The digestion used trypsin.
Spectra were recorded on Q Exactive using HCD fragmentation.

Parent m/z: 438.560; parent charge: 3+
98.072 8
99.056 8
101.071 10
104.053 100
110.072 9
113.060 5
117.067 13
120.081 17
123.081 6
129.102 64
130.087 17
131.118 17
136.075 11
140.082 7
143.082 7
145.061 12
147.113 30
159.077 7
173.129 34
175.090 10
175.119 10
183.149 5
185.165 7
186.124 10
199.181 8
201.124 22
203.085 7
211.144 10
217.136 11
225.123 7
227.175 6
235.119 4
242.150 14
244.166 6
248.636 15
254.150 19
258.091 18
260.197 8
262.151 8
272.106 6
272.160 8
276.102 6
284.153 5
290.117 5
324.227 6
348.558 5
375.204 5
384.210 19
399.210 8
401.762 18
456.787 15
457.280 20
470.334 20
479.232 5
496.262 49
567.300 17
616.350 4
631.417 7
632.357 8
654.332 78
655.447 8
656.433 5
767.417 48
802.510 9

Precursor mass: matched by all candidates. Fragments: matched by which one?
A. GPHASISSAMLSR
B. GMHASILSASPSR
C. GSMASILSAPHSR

C fits best.

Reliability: 99%
Peaks accounted for: 104.053 = imm. M | 110.072 = imm. H | 117.067 = a2 | 145.061 = b2 | 159.077 = AS internal | 173.129 = SI-CO internal | 175.090 = MA-CO internal | 175.119 = y1 | 199.181 = IL-CO internal | 201.124 = SI internal | 203.085 = MA internal | 227.175 = IL internal | 235.119 = PH internal | 248.636 = y4++ | 254.150 = ASI-H2O internal | 258.091 = b3-H2O | 262.151 = y2 | 272.106 = SMA-H2O internal | 272.160 = ASI internal | 276.102 = b3 | 284.153 = y5++ | 290.117 = SMA internal | 375.204 = y7-H2O++ | 384.210 = y7++ | 399.210 = y3 | 479.232 = y4-NH3 | 496.262 = y4 | 567.300 = y5 | 654.332 = y6 | 767.417 = y7